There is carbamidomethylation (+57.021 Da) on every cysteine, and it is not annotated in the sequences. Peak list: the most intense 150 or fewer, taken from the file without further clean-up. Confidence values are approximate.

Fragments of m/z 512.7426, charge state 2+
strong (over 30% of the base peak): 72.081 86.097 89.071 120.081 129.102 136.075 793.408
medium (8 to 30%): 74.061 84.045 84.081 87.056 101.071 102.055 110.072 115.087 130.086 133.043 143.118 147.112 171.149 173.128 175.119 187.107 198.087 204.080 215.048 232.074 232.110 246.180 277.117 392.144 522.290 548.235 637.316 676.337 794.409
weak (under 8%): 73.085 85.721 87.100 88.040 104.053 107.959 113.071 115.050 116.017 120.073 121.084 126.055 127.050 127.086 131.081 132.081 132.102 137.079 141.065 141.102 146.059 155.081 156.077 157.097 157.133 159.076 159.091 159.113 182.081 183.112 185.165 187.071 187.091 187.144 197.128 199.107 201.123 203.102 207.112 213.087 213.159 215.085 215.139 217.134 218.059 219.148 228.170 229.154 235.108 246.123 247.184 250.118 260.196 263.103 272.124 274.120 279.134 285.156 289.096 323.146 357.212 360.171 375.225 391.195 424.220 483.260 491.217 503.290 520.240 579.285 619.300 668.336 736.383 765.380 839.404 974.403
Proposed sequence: ACGVDFEVK
P(correct): 0.99
Mods: only the fixed ones
Calculated mass: 1023.4695 Da
Intensity explained: 40%
Precursor neutral mass: 1023.471 Da
Order not fixed by the main ion series: A1-C2
Fragment matches: Imm-V 72.081, Imm-F 120.081, y1-H2O 129.102, y7 793.408, y1 147.112, y2 246.180, b2 232.074, Imm-K-NH3 84.081, a2 204.080, Imm-E-H2O 84.045, Imm-C(cam) 133.043, y1-NH3 130.086, y5 637.316, Imm-E 102.055, internal-DFE 392.144, y4 522.290, y7 isotope 794.409, b3 289.096, Imm-D 88.040, internal-GVD 272.124, y2-NH3 229.154, y6 736.383, y3-H2O 357.212, Imm-F isotope 121.084, Imm-V isotope 73.085, y3 375.225, y2 isotope 247.184, y5-H2O 619.300, y2-H2O 228.170

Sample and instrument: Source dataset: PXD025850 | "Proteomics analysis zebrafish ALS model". The specimen is from Danio rerio. Digestion: trypsin. Run on Q Exactive.